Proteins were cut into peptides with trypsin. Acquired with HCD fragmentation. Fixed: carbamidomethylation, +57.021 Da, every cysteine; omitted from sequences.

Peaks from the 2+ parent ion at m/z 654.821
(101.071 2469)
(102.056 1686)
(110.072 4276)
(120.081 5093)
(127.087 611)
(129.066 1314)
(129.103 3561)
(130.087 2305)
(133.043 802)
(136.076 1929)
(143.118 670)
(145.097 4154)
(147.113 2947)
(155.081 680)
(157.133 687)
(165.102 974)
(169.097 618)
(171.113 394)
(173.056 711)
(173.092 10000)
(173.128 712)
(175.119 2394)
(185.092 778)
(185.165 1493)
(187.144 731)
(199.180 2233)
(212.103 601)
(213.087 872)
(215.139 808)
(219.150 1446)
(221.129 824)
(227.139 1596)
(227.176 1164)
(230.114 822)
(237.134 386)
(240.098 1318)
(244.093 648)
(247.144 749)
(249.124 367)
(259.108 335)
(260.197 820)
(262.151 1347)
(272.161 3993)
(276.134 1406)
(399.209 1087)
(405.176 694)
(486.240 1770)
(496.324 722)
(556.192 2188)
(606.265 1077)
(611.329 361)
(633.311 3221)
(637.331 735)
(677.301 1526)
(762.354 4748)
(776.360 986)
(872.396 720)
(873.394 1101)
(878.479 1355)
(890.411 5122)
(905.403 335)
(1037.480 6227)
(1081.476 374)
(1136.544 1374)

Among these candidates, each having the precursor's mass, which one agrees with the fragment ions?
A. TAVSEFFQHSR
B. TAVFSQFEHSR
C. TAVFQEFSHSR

Which one? C, TAVFQEFSHSR.

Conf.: confident, 99%
Peaks accounted for: 101.071 -> Q immonium, 102.056 -> E immonium, 110.072 -> H immonium, 120.081 -> F immonium, 143.118 -> AV-CO internal, 145.097 -> a2, 155.081 -> b2-H2O, 171.113 -> AV internal, 173.092 -> b2, 175.119 -> y1, 219.150 -> VF-CO internal, 247.144 -> VF internal, 262.151 -> y2, 272.161 -> b3, 276.134 -> FQ internal, 399.209 -> y3, 405.176 -> FQE internal, 486.240 -> y4, 633.311 -> y5, 762.354 -> y6, 872.396 -> y7-H2O, 890.411 -> y7, 1037.480 -> y8, 1136.544 -> y9